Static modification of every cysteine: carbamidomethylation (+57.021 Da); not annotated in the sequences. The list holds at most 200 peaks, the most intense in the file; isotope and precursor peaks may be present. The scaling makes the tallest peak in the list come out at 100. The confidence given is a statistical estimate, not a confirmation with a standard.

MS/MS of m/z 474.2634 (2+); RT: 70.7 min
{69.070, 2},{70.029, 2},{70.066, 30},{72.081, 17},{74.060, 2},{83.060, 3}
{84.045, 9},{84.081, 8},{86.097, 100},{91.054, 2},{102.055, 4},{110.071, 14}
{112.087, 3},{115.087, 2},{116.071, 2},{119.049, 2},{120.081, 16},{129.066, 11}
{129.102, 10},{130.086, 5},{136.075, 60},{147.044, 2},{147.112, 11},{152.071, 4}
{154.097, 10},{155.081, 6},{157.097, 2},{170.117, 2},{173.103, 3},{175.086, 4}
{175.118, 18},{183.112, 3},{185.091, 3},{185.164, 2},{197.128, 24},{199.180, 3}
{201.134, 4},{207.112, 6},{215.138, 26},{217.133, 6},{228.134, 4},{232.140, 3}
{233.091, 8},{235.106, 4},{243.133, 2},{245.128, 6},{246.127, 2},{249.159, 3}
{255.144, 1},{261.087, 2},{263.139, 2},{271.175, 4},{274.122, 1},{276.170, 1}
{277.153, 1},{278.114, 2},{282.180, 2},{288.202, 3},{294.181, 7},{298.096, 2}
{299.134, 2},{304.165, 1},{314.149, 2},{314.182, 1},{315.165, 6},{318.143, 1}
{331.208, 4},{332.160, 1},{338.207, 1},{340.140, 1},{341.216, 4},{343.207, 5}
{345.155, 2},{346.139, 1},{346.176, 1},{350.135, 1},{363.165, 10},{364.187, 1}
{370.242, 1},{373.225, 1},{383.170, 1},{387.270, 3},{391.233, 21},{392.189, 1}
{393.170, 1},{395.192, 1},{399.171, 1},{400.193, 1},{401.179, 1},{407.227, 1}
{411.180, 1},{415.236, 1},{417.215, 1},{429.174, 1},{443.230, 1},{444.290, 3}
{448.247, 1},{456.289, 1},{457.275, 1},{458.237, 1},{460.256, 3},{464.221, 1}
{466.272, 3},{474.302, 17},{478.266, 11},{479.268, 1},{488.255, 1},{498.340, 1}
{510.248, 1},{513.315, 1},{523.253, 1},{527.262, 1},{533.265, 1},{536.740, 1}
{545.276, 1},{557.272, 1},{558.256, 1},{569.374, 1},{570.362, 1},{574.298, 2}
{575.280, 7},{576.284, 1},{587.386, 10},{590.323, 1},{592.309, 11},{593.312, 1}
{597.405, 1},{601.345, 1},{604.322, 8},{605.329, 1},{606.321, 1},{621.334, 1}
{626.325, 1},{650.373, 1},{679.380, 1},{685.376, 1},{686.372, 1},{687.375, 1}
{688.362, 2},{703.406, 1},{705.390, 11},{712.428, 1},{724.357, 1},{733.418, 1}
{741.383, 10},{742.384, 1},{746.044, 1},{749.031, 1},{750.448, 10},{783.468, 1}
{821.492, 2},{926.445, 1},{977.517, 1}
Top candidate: EILNSPFK [0.99]
Elemental formula: C44H70N10O13
Theoretical neutral mass: 946.5124 Da
Backbone bonds with an ion: 6 of 7
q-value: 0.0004
Precursor neutral mass: 946.512 Da
Order not fixed by the main ion series: E1-I2
Fragment matches: 70.066 (immonium P), 84.045 (immonium E-H2O), 84.081 (immonium K-NH3), 86.097 (immonium L/I), 102.055 (a1), 120.081 (immonium F), 129.102 (y1-H2O), 130.086 (y1-NH3), 147.112 (y1), 157.097 (int(SP-CO)), 185.091 (int(SP)), 215.138 (a2), 217.133 (int(PF-CO)), 228.134 (int(LN)), 243.133 (b2), 245.128 (int(PF)), 276.170 (y2-H2O), 277.153 (y2-NH3), 294.181 (y2), 299.134 (int(NSP)), 314.149 (int(SPF-H2O)), 315.165 (int(LNS)), 332.160 (int(SPF)), 338.207 (b3-H2O), 341.216 (int(ILN)), 373.225 (y3-H2O), 391.233 (y3), 460.256 (y4-H2O), 478.266 (y4), 479.268 (y4 isotope), 574.298 (y5-H2O), 575.280 (y5-NH3), 576.284 (y5-NH3 isotope), 592.309 (y5), 593.312 (y5 isotope), 687.375 (y6-H2O), 688.362 (y6-NH3), 705.390 (y6)

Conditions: Organism of origin: Schistosoma mansoni. The sample: material: male head; time: adult, 45 days after mouse infection; sex: male. Digestion of the proteins employed trypsin.